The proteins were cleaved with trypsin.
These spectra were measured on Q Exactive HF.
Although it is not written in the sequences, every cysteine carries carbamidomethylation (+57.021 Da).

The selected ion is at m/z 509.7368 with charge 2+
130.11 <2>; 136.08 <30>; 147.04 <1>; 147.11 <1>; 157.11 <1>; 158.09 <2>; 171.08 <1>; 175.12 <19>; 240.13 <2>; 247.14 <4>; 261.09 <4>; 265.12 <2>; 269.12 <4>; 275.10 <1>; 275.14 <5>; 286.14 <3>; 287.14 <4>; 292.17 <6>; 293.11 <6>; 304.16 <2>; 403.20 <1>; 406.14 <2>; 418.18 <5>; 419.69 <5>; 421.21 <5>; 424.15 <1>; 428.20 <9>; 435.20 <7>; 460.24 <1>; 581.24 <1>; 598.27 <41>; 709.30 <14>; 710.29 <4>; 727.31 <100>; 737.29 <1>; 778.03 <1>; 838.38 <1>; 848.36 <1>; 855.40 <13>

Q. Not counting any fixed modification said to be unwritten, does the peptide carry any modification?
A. No, there is none to report.

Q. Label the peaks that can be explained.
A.
175.12,y1
304.16,y2
435.20,y3
598.27,y4
727.31,y5
855.40,y6
428.20,y6++
292.17,b2
421.21,b3
157.11,y1-H2O
158.09,y1-NH3
287.14,y2-NH3
418.18,y3-NH3
581.24,y4-NH3
709.30,y5-H2O
838.38,y6-NH3
419.69,y6-NH3++
275.14,b2-NH3
403.20,b3-H2O
261.09,internal-ME
265.12,internal-EY-CO
275.10,internal-EY-H2O
293.11,internal-EY
406.14,internal-EYM-H2O
424.15,internal-EYM
136.08,immonium Y

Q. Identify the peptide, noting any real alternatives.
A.
* YKEYMER: very strong

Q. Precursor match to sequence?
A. With a calculated m/z of 509.7368, the error comes to +0.1 ppm.

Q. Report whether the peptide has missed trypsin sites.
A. 1, located after K2.

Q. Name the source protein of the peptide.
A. 97 kDa heat shock protein (KK1_031484, A0A151RWH6), residues 686 to 692 (shared; other genes: 1).

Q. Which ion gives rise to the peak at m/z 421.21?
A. Peak m/z 421.21 -> b3: the first 3 residues (YKE), charge 1+.